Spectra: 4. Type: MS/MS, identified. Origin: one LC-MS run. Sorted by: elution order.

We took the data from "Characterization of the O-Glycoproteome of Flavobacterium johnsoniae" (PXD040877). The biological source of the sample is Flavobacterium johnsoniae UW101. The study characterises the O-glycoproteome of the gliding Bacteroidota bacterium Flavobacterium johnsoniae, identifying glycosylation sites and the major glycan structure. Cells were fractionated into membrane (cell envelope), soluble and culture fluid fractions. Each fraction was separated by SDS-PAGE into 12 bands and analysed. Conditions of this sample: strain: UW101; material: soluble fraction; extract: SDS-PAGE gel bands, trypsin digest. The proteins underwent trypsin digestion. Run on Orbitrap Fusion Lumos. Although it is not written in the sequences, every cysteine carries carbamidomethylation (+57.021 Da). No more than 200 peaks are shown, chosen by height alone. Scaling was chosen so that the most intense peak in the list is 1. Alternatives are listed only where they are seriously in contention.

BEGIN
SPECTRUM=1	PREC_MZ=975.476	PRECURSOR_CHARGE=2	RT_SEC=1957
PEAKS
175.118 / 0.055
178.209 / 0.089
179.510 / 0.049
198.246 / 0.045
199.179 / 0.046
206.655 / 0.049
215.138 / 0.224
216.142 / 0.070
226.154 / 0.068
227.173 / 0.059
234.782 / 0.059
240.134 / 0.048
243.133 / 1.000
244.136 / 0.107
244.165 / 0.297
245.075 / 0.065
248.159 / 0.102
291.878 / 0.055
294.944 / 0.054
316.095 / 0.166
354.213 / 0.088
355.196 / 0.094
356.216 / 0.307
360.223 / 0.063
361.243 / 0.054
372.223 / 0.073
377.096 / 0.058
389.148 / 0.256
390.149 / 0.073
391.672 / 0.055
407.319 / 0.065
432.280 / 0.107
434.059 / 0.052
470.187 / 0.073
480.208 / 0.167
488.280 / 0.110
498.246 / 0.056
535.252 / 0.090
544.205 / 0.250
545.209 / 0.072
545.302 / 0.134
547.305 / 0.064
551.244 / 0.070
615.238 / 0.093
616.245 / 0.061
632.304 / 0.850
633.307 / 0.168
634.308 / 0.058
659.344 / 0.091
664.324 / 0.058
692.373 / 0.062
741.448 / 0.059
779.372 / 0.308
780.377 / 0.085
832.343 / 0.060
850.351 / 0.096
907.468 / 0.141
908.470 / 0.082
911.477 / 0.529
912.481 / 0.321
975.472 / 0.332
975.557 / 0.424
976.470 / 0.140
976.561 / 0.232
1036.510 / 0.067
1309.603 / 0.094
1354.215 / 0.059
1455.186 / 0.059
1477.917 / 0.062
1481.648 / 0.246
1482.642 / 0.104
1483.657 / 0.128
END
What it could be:
- LEILGDSDAEKFPM(diox)QPK: fairly confident, 90%
Modified residues: dioxidation on M14; Formula: C85H136N20O30S; Protein's organism: Flavobacterium johnsoniae; Residues whose order the peaks leave open: L1-E2, G5-D6, S7-A9, P16-K17
Fragment assignments:
int(IL-CO)	199.179
a2	215.138
a2+i	216.142
y2-H2O	226.154
int(IL)	227.173
b2	243.133
b2+i	244.136
y2	244.165
y3-H2O	354.213
y3-NH3	355.196
b3	356.216
y3	372.223
int(PM(diox)Q)	389.148
int(PM(diox)Q)+i	390.149
y4	535.252
y5	632.304
y5+i	633.307
y5+2i	634.308
y6	779.372
y6+i	780.377
y7	907.468
y7+i	908.470
prec^2	975.472
y8	1036.510
y11	1309.603
y13	1481.648
y13+i	1482.642
y13+2i	1483.657

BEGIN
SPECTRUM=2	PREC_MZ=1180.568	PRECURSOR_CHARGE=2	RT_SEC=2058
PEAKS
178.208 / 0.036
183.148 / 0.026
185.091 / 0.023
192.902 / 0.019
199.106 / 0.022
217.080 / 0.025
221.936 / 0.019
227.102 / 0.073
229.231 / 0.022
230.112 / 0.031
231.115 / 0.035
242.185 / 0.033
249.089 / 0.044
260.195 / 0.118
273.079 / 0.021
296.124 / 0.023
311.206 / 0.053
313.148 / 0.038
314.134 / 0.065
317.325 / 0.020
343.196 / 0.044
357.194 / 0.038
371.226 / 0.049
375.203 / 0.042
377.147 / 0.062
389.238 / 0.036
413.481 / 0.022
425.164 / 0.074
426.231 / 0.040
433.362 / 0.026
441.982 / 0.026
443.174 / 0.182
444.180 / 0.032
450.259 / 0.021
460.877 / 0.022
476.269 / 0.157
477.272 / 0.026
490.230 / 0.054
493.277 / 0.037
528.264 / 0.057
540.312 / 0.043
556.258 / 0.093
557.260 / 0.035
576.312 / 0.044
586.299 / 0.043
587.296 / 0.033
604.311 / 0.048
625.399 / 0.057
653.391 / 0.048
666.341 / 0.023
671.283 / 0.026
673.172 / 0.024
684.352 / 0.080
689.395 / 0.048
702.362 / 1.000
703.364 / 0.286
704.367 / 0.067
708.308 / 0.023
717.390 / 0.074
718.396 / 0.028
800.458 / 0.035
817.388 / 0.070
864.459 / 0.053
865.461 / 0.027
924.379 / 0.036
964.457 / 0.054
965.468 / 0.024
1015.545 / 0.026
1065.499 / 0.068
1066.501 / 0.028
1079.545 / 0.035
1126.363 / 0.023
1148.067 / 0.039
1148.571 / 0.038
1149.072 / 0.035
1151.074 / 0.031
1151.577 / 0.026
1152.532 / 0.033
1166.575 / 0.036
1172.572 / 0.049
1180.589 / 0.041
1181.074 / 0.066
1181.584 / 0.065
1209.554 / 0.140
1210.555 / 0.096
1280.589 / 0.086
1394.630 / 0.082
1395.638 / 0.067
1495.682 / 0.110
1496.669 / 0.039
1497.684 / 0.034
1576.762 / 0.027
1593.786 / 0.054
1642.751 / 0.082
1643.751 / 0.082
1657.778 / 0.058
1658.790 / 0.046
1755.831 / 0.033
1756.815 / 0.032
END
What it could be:
- KVM(ox)TQIFTNAGSTFDPESELK isolated at M+1: confident, 99%
Modified residues: oxidation on M3; Formula: C103H163N25O36S; Protein's organism: Flavobacterium johnsoniae; Residues whose order the peaks leave open: K1-M3, T4-Q5, P16-E17, L20-K21
Fragment assignments:
int(PE-CO)	199.106
int(ES)	217.080
int(PE)	227.102
int(TQ)	230.112
y2-H2O	242.185
int(M(ox)T)	249.089
y2	260.195
int(PES-H2O)	296.124
b3-CH4SO	311.206
int(PES)	314.134
int(TQI)	343.196
b3-H2O	357.194
y3-H2O	371.226
b3	375.203
int(M(ox)TQ)	377.147
y3	389.238
int(PESE)	443.174
int(PESE)+i	444.180
y4	476.269
y4+i	477.272
int(M(ox)TQI)	490.230
b5-CH4SO	540.312
int(PESEL)	556.258
int(PESEL)+i	557.260
a5	576.312
b5-H2O	586.299
b5	604.311
b6-CH4SO	653.391
y6-H2O	684.352
a6	689.395
y6	702.362
y6+i	703.364
y6+2i	704.367
b6	717.390
b6+i	718.396
b7-CH4SO	800.458
y7	817.388
b7	864.459
b7+i	865.461
y8	964.457
y8+i	965.468
b9-CH4SO	1015.545
y9	1065.499
y9+i	1066.501
b9	1079.545
prec-CH4SO^2	1148.067
prec-CH4SO^2+i	1148.571
prec-CH4SO^2+2i	1149.072
y10	1152.532
y11	1209.554
y11+i	1210.555
y12	1280.589
y13	1394.630
y13+i	1395.638
y14	1495.682
b15-CH4SO	1593.786
y15	1642.751
y15+i	1643.751
b15	1657.778
b15+i	1658.790
y16	1755.831

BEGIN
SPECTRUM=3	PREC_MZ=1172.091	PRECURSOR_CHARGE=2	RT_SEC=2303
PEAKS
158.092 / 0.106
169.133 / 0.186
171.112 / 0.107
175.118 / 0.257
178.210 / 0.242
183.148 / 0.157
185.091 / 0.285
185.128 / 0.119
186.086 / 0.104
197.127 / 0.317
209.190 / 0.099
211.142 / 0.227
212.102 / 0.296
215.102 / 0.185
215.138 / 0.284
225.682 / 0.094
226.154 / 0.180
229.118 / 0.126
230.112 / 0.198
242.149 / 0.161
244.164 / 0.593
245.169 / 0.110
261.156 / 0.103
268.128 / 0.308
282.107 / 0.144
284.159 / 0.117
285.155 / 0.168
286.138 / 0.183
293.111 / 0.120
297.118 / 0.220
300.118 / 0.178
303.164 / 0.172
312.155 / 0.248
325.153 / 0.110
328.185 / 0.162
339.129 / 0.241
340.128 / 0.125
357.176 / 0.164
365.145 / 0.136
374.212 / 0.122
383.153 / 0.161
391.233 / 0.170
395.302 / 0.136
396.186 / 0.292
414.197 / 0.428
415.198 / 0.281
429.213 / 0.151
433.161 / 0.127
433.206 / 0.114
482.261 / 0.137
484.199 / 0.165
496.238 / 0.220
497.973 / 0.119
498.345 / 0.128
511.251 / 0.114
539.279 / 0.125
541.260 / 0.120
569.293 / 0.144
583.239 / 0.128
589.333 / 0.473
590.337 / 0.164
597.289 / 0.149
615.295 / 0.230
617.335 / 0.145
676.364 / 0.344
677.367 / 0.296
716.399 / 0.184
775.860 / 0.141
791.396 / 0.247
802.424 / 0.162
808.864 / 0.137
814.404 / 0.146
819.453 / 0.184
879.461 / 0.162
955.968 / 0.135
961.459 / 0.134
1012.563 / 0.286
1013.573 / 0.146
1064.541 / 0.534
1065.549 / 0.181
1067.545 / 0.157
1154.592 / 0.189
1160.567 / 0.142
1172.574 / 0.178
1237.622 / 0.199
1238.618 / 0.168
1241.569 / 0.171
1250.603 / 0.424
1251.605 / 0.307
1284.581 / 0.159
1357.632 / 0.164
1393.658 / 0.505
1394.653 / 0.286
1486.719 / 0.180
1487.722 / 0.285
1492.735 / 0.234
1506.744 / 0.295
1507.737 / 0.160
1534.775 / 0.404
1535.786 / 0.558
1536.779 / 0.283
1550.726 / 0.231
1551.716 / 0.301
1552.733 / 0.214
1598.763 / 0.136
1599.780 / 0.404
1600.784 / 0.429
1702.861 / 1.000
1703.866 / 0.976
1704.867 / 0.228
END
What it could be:
- VDLQGQPVIE(me)ADANYVVNTQR: fairly confident, 90%
Modified residues: methylation on E10; Formula: C101H163N29O35; Protein's organism: Flavobacterium johnsoniae; Residues whose order the peaks leave open: V1-D2, Q4-Q6, P7-V8, A11-D12, A13-N14, V17-Q20
Fragment assignments:
y1-NH3	158.092
y1	175.118
b2	215.102
b3	328.185
int(DLQ)	357.176
int(DLQG)	414.197
b5-NH3	496.238
y5	617.335
y6	716.399
y7	879.461
y9	1064.541
y9+i	1065.549
y11	1250.603
y11+i	1251.605
y12	1393.658
y12+i	1394.653
y13	1506.744
y13+i	1507.737
y15	1702.861
y15+i	1703.866
y15+2i	1704.867

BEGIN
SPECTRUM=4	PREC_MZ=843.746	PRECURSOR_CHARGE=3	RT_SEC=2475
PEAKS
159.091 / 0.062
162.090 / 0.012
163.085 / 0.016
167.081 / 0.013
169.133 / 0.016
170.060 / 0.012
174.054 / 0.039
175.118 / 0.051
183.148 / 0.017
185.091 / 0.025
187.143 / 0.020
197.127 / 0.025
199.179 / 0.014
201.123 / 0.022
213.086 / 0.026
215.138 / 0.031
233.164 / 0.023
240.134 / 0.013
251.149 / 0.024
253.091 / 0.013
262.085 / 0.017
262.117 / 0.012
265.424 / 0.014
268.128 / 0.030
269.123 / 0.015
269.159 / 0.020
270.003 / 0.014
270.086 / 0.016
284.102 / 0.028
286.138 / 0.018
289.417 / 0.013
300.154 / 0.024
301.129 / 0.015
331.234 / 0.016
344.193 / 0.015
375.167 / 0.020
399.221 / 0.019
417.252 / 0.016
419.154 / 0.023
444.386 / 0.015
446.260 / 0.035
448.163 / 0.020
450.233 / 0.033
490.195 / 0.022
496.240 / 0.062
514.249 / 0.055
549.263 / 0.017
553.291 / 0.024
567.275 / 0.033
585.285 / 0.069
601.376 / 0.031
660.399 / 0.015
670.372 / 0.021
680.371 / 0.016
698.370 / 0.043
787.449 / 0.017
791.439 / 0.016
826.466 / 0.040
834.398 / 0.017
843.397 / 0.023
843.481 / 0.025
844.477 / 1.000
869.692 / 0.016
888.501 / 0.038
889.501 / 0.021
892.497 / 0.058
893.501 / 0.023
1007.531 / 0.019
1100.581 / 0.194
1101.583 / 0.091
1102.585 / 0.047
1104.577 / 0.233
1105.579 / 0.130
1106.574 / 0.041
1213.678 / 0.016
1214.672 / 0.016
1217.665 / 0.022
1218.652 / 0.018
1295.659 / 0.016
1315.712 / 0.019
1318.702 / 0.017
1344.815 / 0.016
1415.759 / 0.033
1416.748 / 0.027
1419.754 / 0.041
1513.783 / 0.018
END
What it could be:
- WNM(ox)IDSSFITTLPDTW(kyn)AINKR: fairly confident, 85%
Modified residues: oxidation on M3 and oxidation to kynurenine on W16; Formula: C113H173N29O35S; Protein's organism: Flavobacterium johnsoniae; Residues whose order the peaks leave open: W1-N2, I4-I9, A17-I18, N19-K20
Fragment assignments:
imm(W)	159.091
y1	175.118
b2-NH3	284.102
b2	301.129
int(NM(ox)I)	375.167
y3	417.252
b3	448.163
int(NM(ox)ID)	490.195
y5	601.376
y6	791.439
y7	892.497
y7+i	893.501
y8	1007.531
y9	1104.577
y9+i	1105.579
y9+2i	1106.574
y10	1217.665
y11	1318.702
y12	1419.754